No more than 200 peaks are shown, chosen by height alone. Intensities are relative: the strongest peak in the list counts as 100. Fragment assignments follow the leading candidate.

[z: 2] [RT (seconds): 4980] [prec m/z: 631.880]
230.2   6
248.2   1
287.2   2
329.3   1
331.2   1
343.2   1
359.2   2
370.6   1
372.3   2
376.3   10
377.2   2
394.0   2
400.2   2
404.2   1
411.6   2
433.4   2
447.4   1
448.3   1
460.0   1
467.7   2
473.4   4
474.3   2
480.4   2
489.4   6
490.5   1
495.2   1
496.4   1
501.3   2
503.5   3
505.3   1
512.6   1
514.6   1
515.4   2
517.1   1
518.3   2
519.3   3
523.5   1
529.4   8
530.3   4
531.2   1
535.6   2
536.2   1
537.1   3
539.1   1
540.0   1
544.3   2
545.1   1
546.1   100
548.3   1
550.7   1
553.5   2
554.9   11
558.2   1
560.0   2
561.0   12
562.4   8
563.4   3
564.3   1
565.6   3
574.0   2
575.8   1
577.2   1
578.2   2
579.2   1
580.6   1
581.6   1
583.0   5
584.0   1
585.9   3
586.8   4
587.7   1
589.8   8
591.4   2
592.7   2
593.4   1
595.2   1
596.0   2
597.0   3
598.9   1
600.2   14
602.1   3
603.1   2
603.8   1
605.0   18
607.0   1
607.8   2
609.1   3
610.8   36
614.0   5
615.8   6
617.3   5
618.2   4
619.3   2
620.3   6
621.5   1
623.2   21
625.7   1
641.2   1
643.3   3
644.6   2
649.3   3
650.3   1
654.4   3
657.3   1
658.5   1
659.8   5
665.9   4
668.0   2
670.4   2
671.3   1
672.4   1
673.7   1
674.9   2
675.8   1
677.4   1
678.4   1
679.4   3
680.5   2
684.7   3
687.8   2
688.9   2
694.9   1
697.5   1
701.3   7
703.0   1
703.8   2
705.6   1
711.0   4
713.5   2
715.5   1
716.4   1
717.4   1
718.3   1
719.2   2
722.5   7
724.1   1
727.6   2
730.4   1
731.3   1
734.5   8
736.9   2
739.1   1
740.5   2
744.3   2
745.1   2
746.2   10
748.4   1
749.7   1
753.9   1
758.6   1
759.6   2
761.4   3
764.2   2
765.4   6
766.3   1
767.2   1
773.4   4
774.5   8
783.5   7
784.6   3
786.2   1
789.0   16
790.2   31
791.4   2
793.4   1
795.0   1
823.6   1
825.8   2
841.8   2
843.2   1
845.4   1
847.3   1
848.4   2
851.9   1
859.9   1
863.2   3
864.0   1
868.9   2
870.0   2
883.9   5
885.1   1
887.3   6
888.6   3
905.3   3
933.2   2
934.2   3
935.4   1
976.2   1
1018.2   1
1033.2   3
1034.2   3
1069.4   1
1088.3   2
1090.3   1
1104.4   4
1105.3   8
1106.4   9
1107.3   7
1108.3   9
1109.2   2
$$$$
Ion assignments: 376.3 y1; 377.2 y1 iso1; 400.2 b2; 489.4 y2; 490.5 y2 iso1; 529.4 b3; 623.2 precursor-H2O²⁺; 643.3 b4; 734.5 y4; 774.5 b5
Leading candidate: (+229.16)-GLENMLK(+229.16)
Confidence: 90%
Also possible: none in contention
Theoretical neutral mass: 1261.7470 Da
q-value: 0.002

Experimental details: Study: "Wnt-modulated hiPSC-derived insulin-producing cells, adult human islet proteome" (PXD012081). Taxonomy: Homo sapiens. Sample details: run type: fraction series; material: hiPSC-derived pancreatic endocrine cells and adult pancreatic islets (mixed in TMT pool); extract: basic pH reversed-phase peptide fraction. Proteolysis was carried out with trypsin. How were the spectra acquired? On Orbitrap Fusion, using CID. Fragment masses are of low resolution, good to about 0.5 m/z.